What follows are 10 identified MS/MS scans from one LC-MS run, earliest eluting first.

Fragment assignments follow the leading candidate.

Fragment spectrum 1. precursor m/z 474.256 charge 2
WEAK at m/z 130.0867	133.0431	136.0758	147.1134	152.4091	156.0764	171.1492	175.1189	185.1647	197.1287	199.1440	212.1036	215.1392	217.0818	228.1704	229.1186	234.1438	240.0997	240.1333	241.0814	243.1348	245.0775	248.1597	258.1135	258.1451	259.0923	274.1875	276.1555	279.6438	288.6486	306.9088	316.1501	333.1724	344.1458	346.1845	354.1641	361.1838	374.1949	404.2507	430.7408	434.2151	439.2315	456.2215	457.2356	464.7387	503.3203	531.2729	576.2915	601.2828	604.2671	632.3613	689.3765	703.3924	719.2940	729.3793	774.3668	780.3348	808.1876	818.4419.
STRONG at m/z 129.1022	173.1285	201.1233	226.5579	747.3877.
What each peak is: 147.1134 [y1+ +K]; 276.1555 [y2+ +E]; 404.2507 [y3+ +K]; 503.3203 [y4+ +V]; 632.3613 [y5+ +E]; 747.3877 [y6+ +D]; 374.1949 [y6++]; 430.7408 [y7++ +L]; 201.1233 [b2+ +SL]; 316.1501 [b3+ +D]; 129.1022 [y1-H2O+]; 130.0867 [y1-NH3+]; 258.1451 [y2-H2O+]; 729.3793 [y6-H2O+]; 173.1285 [a2+]; 217.0818 [DE-CO internal]; 228.1704 [VK internal]; 229.1186 [LD internal]; 245.0775 [DE internal]; 344.1458 [DEV internal]
Candidates, best first:
  SLDEVKEK (prob. 0.99)
Species: Fervidobacterium changbaicum; Residues the ladder does not order: none

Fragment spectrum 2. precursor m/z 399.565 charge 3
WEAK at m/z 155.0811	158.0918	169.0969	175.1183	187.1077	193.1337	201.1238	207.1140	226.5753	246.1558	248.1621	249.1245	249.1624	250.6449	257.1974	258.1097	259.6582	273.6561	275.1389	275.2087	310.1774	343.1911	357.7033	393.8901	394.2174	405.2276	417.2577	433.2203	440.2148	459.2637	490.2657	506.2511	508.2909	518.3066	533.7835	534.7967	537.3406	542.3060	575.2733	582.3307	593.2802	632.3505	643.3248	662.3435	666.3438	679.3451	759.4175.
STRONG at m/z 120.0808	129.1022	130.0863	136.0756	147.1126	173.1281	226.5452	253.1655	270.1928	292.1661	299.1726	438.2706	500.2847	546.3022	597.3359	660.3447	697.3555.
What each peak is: 147.1126 [y1+ +K]; 275.2087 [y2+ +K]; 438.2706 [y3+ +Y]; 537.3406 [y4+ +V]; 542.3060 [y8++]; 270.1928 [b2+ +IR]; 417.2577 [b3+ +F]; 546.3022 [b4+ +E]; 273.6561 [b4++]; 660.3447 [b5+ +N]; 759.4175 [b6+ +V]; 129.1022 [y1-H2O+]; 130.0863 [y1-NH3+]; 257.1974 [y2-H2O+]; 533.7835 [y8-NH3++]; 253.1655 [b2-NH3+]; 643.3248 [b5-NH3+]; 518.3066 [a4+]; 632.3505 [a5+]; 393.8901 [prec-NH3+++]; 292.1661 [YK internal]; 433.2203 [RFE internal]; 120.0808 [imm(F)]; 136.0756 [imm(Y)]
Candidates, best first:
  IRFENVYKK (prob. 0.99)
Species: Fervidobacterium changbaicum; Residues the ladder does not order: none

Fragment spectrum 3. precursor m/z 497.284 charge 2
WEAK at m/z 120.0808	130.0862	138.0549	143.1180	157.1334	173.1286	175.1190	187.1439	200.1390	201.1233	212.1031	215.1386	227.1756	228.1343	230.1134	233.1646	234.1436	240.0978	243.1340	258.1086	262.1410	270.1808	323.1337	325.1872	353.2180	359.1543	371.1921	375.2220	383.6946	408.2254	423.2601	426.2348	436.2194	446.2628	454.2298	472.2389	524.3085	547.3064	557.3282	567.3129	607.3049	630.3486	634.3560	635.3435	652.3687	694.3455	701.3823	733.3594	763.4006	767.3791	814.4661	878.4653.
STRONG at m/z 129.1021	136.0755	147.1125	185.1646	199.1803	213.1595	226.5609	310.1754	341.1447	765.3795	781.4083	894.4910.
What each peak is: 147.1125 [y1+ +K]; 310.1754 [y2+ +Y]; 423.2601 [y3+ +L]; 524.3085 [y4+ +T]; 652.3687 [y5+ +Q]; 781.4083 [y6+ +E]; 894.4910 [y7+ +L]; 213.1595 [b2+ +VL]; 129.1021 [y1-H2O+]; 130.0862 [y1-NH3+]; 634.3560 [y5-H2O+]; 635.3435 [y5-NH3+]; 763.4006 [y6-H2O+]; 185.1646 [a2+]; 187.1439 [TL-CO internal]; 212.1031 [QT-H2O internal]; 215.1386 [TL internal]; 230.1134 [QT internal]; 240.0978 [EQ-H2O internal]; 243.1340 [LE internal]; 258.1086 [EQ internal]; 341.1447 [EQT-H2O internal]; 359.1543 [EQT internal]; 371.1921 [LEQ internal]; 472.2389 [LEQT internal]; 136.0755 [imm(Y)]
Candidates, best first:
  VLEQTLYK (prob. 0.99)
Species: Fervidobacterium changbaicum; Residues the ladder does not order: none

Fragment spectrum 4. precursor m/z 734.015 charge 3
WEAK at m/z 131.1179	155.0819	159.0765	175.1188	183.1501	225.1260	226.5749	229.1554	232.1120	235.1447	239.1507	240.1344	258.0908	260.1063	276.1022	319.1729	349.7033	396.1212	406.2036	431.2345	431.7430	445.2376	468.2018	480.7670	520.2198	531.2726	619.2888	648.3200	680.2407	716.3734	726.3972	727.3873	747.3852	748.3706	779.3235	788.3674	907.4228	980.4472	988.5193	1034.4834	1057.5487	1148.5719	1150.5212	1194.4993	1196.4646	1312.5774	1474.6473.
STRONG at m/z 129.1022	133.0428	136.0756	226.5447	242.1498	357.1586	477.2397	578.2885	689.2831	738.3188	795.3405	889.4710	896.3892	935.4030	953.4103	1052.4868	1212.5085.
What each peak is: 175.1188 [y1+ +R]; 319.1729 [y3+ +GS]; 406.2036 [y4+ +S]; 477.2397 [y5+ +A]; 578.2885 [y6+ +T]; 738.3188 [y7+ +C[Carbamidomethyl]]; 795.3405 [y8+ +G]; 896.3892 [y9+ +T]; 953.4103 [y10+ +G]; 1052.4868 [y11+ +V]; 1212.5085 [y12+ +C[Carbamidomethyl]]; 1474.6473 [y14+ +YV]; 242.1498 [b2+ +LQ]; 726.3972 [b6+]; 445.2376 [b7++ +Y]; 988.5193 [b8+ +V]; 935.4030 [y10-H2O+]; 468.2018 [y10-H2O++]; 1194.4993 [y12-H2O+]; 225.1260 [b2-NH3+]; 159.0765 [GT internal]; 232.1120 [C[Carbamidomethyl]V-CO internal]; 258.0908 [PC[Carbamidomethyl] internal]; 260.1063 [C[Carbamidomethyl]V internal]; 357.1586 [PC[Carbamidomethyl]V internal]; 520.2198 [PC[Carbamidomethyl]VY internal]; 619.2888 [PC[Carbamidomethyl]VYV internal]; 779.3235 [PC[Carbamidomethyl]VYVC[Carbamidomethyl] internal]; 133.0428 [imm(C(cam))]; 136.0756 [imm(Y)]
Candidates, best first:
  LQKPC[Carbamidomethyl]VYVC[Carbamidomethyl]VGTGC[Carbamidomethyl]TASGSR (prob. 0.99)
Species: Fervidobacterium changbaicum; Residues the ladder does not order: L1-Q2, K3-V6, G18-S19

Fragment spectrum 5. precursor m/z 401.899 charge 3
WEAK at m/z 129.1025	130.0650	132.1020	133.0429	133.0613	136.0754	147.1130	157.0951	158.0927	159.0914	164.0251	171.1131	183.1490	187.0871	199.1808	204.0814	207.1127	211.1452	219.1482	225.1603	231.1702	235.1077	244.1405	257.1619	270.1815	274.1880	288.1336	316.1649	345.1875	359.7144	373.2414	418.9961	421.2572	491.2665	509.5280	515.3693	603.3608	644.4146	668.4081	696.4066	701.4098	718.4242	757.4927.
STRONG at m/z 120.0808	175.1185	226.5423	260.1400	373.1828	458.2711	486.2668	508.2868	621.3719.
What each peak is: 175.1185 [y1+ +R]; 274.1880 [y2+ +V]; 421.2572 [y3+ +F]; 508.2868 [y4+ +S]; 621.3719 [y5+ +L]; 718.4242 [y6+ +P]; 359.7144 [y6++]; 244.1405 [b2+ +RS]; 373.1828 [b3+ +E]; 486.2668 [b4+ +L]; 696.4066 [b6+ +PL]; 158.0927 [y1-NH3+]; 257.1619 [y2-NH3+]; 603.3608 [y5-H2O+]; 345.1875 [a3+]; 458.2711 [a4+]; 668.4081 [a6+]; 183.1490 [LP-CO internal]; 207.1127 [SF-CO internal]; 211.1452 [LP internal]; 235.1077 [SF internal]; 120.0808 [imm(F)]
Candidates, best first:
  RSELPLSFVR (prob. 0.99)
Species: Fervidobacterium changbaicum; Residues the ladder does not order: R1-S2

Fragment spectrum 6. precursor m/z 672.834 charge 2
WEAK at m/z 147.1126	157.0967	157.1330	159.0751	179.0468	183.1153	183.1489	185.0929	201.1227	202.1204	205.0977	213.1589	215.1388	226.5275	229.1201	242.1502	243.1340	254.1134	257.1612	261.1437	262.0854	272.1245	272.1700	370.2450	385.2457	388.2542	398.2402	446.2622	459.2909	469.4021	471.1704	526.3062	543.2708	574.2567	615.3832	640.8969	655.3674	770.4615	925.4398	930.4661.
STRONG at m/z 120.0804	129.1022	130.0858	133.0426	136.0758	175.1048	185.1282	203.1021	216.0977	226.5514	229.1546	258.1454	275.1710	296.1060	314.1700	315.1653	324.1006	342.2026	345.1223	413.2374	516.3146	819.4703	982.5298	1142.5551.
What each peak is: 147.1126 [y1+ +K]; 275.1710 [y2+ +Q]; 388.2542 [y3+ +L]; 459.2909 [y4+ +A]; 516.3146 [y5+ +G]; 615.3832 [y6+ +V]; 819.4703 [y8+ +FG]; 982.5298 [y9+ +Y]; 1142.5551 [y10+ +C[Carbamidomethyl]]; 203.1021 [b2+ +TT]; 129.1022 [y1-H2O+]; 130.0858 [y1-NH3+]; 257.1612 [y2-H2O+]; 258.1454 [y2-NH3+]; 370.2450 [y3-H2O+]; 185.0929 [b2-H2O+]; 345.1223 [b3-H2O+]; 175.1048 [a2+]; 242.1502 [GAL internal]; 471.1704 [C[Carbamidomethyl]YF internal]; 120.0804 [imm(F)]; 133.0426 [imm(C(cam))]; 136.0758 [imm(Y)]
Candidates, best first:
  TTC[Carbamidomethyl]YFGVGALQK (prob. 0.99)
Species: Fervidobacterium changbaicum; Residues the ladder does not order: F5-G6

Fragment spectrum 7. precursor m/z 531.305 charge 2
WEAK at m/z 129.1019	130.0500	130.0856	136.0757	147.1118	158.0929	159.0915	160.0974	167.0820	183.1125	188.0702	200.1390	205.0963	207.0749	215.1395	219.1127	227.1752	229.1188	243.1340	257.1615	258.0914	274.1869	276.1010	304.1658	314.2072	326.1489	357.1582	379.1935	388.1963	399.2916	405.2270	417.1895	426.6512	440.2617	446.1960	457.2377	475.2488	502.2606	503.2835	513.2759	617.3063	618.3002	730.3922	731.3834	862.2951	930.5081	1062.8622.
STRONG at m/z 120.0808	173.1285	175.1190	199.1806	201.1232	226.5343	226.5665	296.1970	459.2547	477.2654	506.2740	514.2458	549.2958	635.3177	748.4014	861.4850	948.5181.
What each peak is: 175.1190 [y1+ +R]; 274.1869 [y2+ +V]; 405.2270 [y3+ +M]; 506.2740 [y4+ +T]; 635.3177 [y5+ +E]; 748.4014 [y6+ +I]; 861.4850 [y7+ +L]; 948.5181 [y8+ +S]; 201.1232 [b2+ +IS]; 314.2072 [b3+ +L]; 158.0929 [y1-NH3+]; 257.1615 [y2-NH3+]; 388.1963 [y3-NH3+]; 617.3063 [y5-H2O+]; 730.3922 [y6-H2O+]; 930.5081 [y8-H2O+]; 183.1125 [b2-H2O+]; 296.1970 [b3-H2O+]; 173.1285 [a2+]; 199.1806 [LI-CO internal]; 215.1395 [IE-CO internal]; 227.1752 [LI internal]; 243.1340 [IE internal]
Candidates, best first:
  ISLIETMVR (prob. 0.99)
Species: Fervidobacterium changbaicum; Residues the ladder does not order: none

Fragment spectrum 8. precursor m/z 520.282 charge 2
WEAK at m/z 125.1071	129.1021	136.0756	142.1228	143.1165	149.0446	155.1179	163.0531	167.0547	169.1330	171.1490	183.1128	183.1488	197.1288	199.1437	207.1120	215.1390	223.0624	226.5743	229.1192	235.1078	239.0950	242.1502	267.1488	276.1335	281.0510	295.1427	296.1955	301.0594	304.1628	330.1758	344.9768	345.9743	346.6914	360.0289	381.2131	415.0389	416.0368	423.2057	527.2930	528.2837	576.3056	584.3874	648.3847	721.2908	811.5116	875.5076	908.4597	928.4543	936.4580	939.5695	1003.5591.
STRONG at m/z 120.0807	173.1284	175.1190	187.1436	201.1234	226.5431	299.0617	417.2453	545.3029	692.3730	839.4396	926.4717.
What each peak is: 175.1190 [y1+ +R]; 304.1628 [y2+ +E]; 417.2453 [y3+ +L]; 545.3029 [y4+ +Q]; 692.3730 [y5+ +F]; 346.6914 [y5++]; 839.4396 [y6+ +F]; 926.4717 [y7+ +S]; 201.1234 [b2+ +LS]; 527.2930 [y4-H2O+]; 528.2837 [y4-NH3+]; 908.4597 [y7-H2O+]; 183.1128 [b2-H2O+]; 173.1284 [a2+]; 207.1120 [SF-CO internal]; 235.1078 [SF internal]; 242.1502 [QL internal]; 267.1488 [FF-CO internal]; 276.1335 [FQ internal]; 295.1427 [FF internal]; 423.2057 [FFQ internal]; 120.0807 [imm(F)]
Candidates, best first:
  LSFFQLER (prob. 0.99)
Species: Fervidobacterium changbaicum; Residues the ladder does not order: none

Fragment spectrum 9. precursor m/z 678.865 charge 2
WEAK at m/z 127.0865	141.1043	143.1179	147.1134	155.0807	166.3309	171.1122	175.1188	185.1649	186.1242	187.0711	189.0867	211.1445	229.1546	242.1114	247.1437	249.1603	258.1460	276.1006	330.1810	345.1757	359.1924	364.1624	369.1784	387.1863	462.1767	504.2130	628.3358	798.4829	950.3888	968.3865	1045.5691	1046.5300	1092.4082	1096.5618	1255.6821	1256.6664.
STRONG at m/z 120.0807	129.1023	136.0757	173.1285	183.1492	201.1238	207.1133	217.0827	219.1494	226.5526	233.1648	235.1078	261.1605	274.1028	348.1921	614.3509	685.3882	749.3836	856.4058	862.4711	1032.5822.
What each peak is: 147.1134 [y1+ +K]; 749.3836 [y7+]; 862.4711 [y8+ +L]; 1096.5618 [y10+ +SF]; 261.1605 [b2+ +LF]; 348.1921 [b3+ +S]; 129.1023 [y1-H2O+]; 229.1546 [y2-NH3+]; 614.3509 [y6-CH4SO+]; 685.3882 [y7-CH4SO+]; 330.1810 [b3-H2O+]; 233.1648 [a2+]; 120.0807 [imm(F)]
Candidates, best first:
  LFSFLAPSM[Oxidation]TVK (prob. 0.90)
Species: Fervidobacterium changbaicum; Residues the ladder does not order: L1-F2, A6-V11

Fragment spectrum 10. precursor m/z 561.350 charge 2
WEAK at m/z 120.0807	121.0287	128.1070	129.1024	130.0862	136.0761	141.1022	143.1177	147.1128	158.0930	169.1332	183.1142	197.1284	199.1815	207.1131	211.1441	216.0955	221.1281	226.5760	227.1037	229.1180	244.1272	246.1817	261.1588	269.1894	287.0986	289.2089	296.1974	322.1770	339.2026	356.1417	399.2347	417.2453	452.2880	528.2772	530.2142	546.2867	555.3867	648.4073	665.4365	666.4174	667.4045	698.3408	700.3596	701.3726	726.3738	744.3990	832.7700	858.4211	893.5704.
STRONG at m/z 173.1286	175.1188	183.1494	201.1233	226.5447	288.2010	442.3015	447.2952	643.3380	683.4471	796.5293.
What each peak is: 147.1128 [y1+ +K]; 246.1817 [y2+ +V]; 442.3015 [y4+ +PV]; 555.3867 [y5+ +L]; 683.4471 [y6+ +Q]; 796.5293 [y7+ +L]; 447.2952 [y8++ +P]; 229.1180 [b2+ +DL]; 129.1024 [y1-H2O+]; 130.0862 [y1-NH3+]; 666.4174 [y6-NH3+]; 201.1233 [a2+]; 296.1974 [PVV internal]; 339.2026 [PLQ internal]; 452.2880 [LPLQ internal]; 648.4073 [PLQLPV internal]
Candidates, best first:
  DLPLQLPVVK (prob. 0.99)
Species: Fervidobacterium changbaicum; Residues the ladder does not order: D1-L2, P7-V8

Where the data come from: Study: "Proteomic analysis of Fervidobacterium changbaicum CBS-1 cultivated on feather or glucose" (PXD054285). The sample analysed here came from Fervidobacterium changbaicum. Protease used: trypsin. Instrument: Orbitrap Exploris 480.